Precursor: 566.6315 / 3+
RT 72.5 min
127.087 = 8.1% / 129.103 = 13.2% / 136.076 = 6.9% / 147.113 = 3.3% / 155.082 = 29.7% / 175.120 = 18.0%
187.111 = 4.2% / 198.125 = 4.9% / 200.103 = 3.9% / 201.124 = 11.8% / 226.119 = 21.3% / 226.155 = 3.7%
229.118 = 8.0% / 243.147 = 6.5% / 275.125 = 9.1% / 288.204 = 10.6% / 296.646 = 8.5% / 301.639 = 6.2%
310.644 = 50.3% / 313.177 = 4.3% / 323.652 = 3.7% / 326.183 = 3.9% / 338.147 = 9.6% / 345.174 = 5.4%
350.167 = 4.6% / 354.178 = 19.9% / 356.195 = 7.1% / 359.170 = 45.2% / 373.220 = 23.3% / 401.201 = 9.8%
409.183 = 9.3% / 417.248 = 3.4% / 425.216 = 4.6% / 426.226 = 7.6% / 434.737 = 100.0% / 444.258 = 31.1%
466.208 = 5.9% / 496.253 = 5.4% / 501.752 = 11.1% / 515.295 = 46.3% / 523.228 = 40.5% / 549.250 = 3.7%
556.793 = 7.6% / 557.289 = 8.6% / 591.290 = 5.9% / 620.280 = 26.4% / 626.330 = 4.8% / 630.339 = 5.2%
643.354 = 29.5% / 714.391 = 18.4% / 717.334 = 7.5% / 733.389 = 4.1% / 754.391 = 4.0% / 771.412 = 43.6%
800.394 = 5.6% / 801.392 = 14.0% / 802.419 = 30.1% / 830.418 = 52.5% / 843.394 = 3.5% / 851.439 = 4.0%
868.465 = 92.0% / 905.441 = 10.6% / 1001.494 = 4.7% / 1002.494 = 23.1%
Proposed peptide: AEHAGGPPLPGAQAAPTR
Estimated confidence: 0.99
Modifications: none | Formula: C73H116N24O23 | Calculated monoisotopic mass: 1696.8645 Da | Mass error: +4.8 ppm | Explained intensity: 79% | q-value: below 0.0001 | Neutral mass: 1696.873 Da
Peaks accounted for:
175.120	y1
373.220	y3
187.111	y3 2+
444.258	y4
515.295	y5
643.354	y6
714.391	y7
771.412	y8
868.465	y9
434.737	y9 2+
338.147	b3
409.183	b4
466.208	b5
523.228	b6
620.280	b7
310.644	b7 2+
717.334	b8
359.170	b8 2+
830.418	b9
356.195	y3-NH3
626.330	y6-NH3
313.177	y6-H2O 2+
754.391	y8-NH3
851.439	y9-NH3
426.226	y9-NH3 2+
301.639	b7-H2O 2+
350.167	b8-H2O 2+
802.419	a9
127.087	GP-CO internal
155.082	GP internal
200.103	AQ internal
226.119	PGA internal
354.178	PGAQ internal
425.216	PGAQA internal
496.253	PGAQAA internal

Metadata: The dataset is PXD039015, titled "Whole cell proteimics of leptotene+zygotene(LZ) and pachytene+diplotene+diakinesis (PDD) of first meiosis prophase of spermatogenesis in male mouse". The sample originates from Mus musculus. Protease for the digest: trypsin. MS2 spectra: HCD, acquired on Q Exactive Plus.